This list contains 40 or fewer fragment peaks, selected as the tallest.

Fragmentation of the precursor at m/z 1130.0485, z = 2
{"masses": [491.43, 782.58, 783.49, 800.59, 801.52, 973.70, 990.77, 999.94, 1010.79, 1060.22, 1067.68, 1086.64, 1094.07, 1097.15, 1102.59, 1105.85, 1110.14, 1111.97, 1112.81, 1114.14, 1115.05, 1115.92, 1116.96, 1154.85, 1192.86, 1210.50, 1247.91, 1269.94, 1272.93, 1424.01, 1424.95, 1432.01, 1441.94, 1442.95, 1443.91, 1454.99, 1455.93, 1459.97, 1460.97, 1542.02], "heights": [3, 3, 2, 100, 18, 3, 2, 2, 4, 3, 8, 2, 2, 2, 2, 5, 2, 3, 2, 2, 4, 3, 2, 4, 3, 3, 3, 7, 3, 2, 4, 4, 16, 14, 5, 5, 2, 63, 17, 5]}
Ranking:
1) LVDLNYSGQDSGPIPPDSTQR: high
Error: +0.4 ppm
Explained intensity: 80%
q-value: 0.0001
Measured neutral mass: 2258.082 Da
Fragment ions:
491.43: y4
800.59: y7 +PPD
1010.79: y9 +PI
1067.68: y10 +G
1154.85: y11 +S
1269.94: y12 +D
1454.99: y14 +GQ
1542.02: y15 +S
990.77: b9
1105.85: b10 +D
1192.86: b11 +S
1459.97: b14 +GPI
782.58: y7-H2O
973.70: b9-NH3
1441.94: b14-H2O
1432.01: a14
801.52: y7 M+1
1455.93: y14 M+1
1460.97: b14 M+1

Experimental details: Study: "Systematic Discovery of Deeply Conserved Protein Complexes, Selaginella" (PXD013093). Taxonomy: Selaginella moellendorffii. Conditions of this sample: run type: fraction series; material: green tissue; extract: native protein extract, size exclusion chromatography; fraction: SEC fraction 26. For digestion, trypsin was used. MS instrument: Orbitrap Fusion Lumos. The fragment scans are low resolution (about ±0.5 m/z).